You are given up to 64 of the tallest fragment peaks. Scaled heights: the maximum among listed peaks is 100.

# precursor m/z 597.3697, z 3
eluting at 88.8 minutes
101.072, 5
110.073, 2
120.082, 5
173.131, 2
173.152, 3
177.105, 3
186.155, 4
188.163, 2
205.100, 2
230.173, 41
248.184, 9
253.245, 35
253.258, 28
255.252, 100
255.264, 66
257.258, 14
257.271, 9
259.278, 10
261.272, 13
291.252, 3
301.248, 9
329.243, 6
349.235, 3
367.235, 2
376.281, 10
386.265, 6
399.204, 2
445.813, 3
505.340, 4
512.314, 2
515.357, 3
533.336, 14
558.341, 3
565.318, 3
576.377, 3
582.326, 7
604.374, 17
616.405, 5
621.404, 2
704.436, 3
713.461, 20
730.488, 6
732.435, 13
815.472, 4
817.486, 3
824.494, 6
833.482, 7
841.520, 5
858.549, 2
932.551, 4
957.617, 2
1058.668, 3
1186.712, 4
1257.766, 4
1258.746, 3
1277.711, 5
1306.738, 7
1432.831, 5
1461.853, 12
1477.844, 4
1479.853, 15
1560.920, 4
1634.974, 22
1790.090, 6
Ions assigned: y1 +K(tmt) 376.281, y4 +PTR 730.488, y5 +Q 858.549, y6 +V 957.617, y7 +T 1058.668, y9 +AQ 1257.766, y11 +GF 1461.853, b1 +(tmt)-V 329.243, b2 +G 386.265, b3 +F 533.336, b4 +A 604.374, b5 +Q 732.435, b6 +T 833.482, b7 +V 932.551, y2-NH3 515.357, y3-NH3 616.405, y4-NH3 713.461, y5-NH3 841.520, b6-H2O 815.472, a1 301.248, a3 505.340, a4 576.377, a5 704.436, prec 1790.090, immonium Q 101.072, immonium F 120.082, whole tag 230.173
Peptide: (tmt)-VGFAQTVQPTRK(tmt) (very likely)
Mods: a TMT 6/10/11-plex tag on the N-terminus and a TMT 6/10/11-plex tag on K12 | Matched intensity: 35% | Bonds covered: 9 of 11 | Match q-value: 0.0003 | Source protein: Cathepsin D (MGAL_10B023626, A0A8B6D4C8) | Residues: 384-395 | Organism: Mytilus galloprovincialis

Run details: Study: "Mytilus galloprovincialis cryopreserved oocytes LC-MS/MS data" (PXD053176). Origin (species): Mytilus galloprovincialis. Proteins were subjected to digestion with trypsin. Instrument used: LTQ Orbitrap Elite.